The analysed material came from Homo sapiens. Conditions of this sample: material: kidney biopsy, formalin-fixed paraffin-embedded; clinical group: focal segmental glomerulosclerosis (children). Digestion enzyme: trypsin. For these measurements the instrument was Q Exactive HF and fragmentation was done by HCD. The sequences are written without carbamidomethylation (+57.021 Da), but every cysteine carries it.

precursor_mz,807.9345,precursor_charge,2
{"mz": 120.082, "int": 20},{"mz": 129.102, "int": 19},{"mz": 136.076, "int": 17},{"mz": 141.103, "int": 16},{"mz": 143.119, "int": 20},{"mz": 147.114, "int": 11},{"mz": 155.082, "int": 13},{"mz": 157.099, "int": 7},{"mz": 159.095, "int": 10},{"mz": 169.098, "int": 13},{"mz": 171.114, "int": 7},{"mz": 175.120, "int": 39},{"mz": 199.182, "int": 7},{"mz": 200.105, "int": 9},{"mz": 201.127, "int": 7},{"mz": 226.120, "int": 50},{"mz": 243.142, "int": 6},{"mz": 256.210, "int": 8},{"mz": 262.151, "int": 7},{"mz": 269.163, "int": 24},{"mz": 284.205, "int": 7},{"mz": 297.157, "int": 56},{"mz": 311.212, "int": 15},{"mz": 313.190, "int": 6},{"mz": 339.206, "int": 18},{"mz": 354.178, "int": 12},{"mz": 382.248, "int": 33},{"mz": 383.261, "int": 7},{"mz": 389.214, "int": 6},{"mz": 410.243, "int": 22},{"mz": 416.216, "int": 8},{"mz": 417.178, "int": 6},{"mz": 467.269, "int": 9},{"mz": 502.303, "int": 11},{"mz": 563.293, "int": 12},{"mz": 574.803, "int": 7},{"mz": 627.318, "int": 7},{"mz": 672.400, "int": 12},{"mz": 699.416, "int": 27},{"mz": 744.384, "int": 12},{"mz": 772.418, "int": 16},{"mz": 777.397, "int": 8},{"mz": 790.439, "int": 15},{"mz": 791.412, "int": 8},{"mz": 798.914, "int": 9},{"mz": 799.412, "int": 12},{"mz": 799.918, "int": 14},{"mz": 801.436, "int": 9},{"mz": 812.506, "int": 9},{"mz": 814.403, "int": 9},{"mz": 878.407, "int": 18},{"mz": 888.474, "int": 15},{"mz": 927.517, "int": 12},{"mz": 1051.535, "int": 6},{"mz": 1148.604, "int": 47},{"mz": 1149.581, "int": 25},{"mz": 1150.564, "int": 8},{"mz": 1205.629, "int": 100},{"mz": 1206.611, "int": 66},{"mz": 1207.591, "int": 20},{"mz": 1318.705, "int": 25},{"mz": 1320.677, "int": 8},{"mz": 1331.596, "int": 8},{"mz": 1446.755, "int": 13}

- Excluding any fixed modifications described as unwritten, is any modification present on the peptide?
  Yes. The peptide carries the following: deamidation on Q10.

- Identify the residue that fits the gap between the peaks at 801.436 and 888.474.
  A gap of 87.038 fits serine (S), residue mass 87.032.

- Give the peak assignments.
  175.12: y1 +R
389.21: y3 +VD
502.30: y4 +L
672.40: y6 +AV
801.44: y7 +Q[+0.9840]
888.47: y8 +S
1051.54: y9 +Y
1148.60: y10 +P
574.80: y10²⁺
1205.63: y11 +G
1318.71: y12 +I
1446.76: y14 +GA
772.42: y15²⁺ +P
169.10: b2 +AP
226.12: b3 +G
297.16: b4 +A
410.24: b5 +I
467.27: b6 +G
814.40: b9 +PYS
141.10: a2
269.16: a4
382.25: a5
798.91: p-H2O²⁺
799.41: p-NH3²⁺
143.12: int(IG-CO)
155.08: int(PG)
171.11: int(IG)
339.21: int(PGAI)
136.08: immonium Y
799.92: p-NH3²⁺ M+1

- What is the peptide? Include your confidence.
  APGAIGPYSQ[+0.9840]AVLVDR
Certainty: 0.98

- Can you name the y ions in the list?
  y1, y3, y4, y6, y7, y8, y9, y10, y11, y12, y14 and y15.

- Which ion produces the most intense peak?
  m/z 1205.629 is y11: the last 11 residues (GPYSQAVLVDR), charge 1+.